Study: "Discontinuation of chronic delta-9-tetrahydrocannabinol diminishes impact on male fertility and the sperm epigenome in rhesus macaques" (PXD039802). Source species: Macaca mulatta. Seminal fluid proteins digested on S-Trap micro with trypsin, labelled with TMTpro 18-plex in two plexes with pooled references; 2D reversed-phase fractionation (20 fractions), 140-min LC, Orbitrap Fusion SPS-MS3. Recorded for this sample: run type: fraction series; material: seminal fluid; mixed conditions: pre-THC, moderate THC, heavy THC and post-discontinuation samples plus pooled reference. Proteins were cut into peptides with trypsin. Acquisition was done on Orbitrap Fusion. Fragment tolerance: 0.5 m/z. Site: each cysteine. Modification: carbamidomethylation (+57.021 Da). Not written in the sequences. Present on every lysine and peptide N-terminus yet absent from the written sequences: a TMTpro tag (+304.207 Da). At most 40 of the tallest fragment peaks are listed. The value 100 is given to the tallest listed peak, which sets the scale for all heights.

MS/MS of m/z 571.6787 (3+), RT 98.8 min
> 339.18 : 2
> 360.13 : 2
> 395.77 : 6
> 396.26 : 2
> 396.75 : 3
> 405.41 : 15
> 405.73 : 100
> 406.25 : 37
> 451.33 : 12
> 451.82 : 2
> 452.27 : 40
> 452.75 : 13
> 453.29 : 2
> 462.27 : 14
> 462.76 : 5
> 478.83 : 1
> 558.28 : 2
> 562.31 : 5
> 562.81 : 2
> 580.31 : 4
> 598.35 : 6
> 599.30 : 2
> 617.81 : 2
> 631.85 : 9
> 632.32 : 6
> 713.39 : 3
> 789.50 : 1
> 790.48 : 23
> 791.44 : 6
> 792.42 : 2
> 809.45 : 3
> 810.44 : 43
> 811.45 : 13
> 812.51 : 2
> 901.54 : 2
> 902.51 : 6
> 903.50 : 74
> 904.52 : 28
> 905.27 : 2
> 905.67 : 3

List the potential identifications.
QFPILPDFK
Assignment confidence: almost certain, 99%

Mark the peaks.
b4++ 395.77, y4++ 405.73, y1 451.33, b5++ 452.27, y5++ 462.27, b2-H2O 562.31, y2 598.35, y2 isotope 599.30, b8++ or y8-H2O++ 631.85, y3 713.39, b4 790.48, b4 isotope 791.44, y4 810.44, y4 isotope 811.45, b5 903.50, b5 isotope 904.52